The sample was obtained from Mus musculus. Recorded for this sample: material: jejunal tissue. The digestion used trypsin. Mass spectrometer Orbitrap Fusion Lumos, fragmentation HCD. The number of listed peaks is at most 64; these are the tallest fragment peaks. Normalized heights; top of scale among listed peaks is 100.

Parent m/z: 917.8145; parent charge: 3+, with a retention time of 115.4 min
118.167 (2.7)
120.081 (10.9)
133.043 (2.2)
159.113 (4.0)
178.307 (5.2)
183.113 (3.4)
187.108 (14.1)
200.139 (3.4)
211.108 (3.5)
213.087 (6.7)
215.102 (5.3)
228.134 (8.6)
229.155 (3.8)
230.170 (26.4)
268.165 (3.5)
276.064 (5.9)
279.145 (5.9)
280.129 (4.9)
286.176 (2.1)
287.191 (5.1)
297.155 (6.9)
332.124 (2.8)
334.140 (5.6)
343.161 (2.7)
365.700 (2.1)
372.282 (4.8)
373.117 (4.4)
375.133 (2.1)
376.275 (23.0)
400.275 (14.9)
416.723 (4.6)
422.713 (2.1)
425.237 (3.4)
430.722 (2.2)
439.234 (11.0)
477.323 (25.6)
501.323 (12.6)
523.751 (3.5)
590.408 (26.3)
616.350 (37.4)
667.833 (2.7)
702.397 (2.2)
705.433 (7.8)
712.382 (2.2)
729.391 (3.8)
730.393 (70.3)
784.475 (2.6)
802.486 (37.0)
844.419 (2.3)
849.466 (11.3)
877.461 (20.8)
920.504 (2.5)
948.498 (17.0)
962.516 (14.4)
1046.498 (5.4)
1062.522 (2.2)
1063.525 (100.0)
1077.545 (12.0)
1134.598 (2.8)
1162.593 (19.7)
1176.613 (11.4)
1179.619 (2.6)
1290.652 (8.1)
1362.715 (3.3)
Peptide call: [TMT6plex]-GLTDNFADVQVSVVDC[Carbamidomethyl]PDLTK[TMT6plex] (confidence 0.99)
Modifications: a TMT 6/10/11-plex tag on the N-terminus, carbamidomethylation on C16 and a TMT 6/10/11-plex tag on K21 | Molecular formula: C114[13C]8H197N27[15N]2O40S | Share of listed intensity explained: 88% | Bonds covered: 19 of 20 | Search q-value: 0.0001 | Source protein: Ester hydrolase C11orf54 homolog (Q91V76) | Protein positions: 23-43 | Organism: Mus musculus | Precursor neutral mass: 2750.422 Da | Order taken from the database: S12-V13
Ion assignments: immonium F at 120.081 | immonium C(cam) at 133.043 | internal-VS-CO at 159.113 | internal-VS at 187.108 | internal-VQ-CO at 200.139 | internal-PD at 213.087 | internal-DV at 215.102 | internal-VQ at 228.134 | whole tag at 230.170 | internal-VSV-H2O at 268.165 | internal-DC[Carbamidomethyl] at 276.064 | internal-VSV at 286.176 | b1 at 287.191 | internal-FAD at 334.140 | internal-DVQ at 343.161 | a2 at 372.282 | internal-DC[Carbamidomethyl]P at 373.117 | internal-VDC[Carbamidomethyl] at 375.133 | y1 at 376.275 | b2 at 400.275 | y2 at 477.323 | b3 at 501.323 | y3 at 590.408 | b4 at 616.350 | a5 at 702.397 | y4 at 705.433 | b5-H2O at 712.382 | b5 at 730.393 | y5-H2O at 784.475 | y5 at 802.486 | a6 at 849.466 | b6 at 877.461 | a7 at 920.504 | b7 at 948.498 | y6 at 962.516 | b8-NH3 at 1046.498 | b8 at 1063.525 | y7 at 1077.545 | a9 at 1134.598 | b9 at 1162.593 | y8 at 1176.613 | b10 at 1290.652 | y10 at 1362.715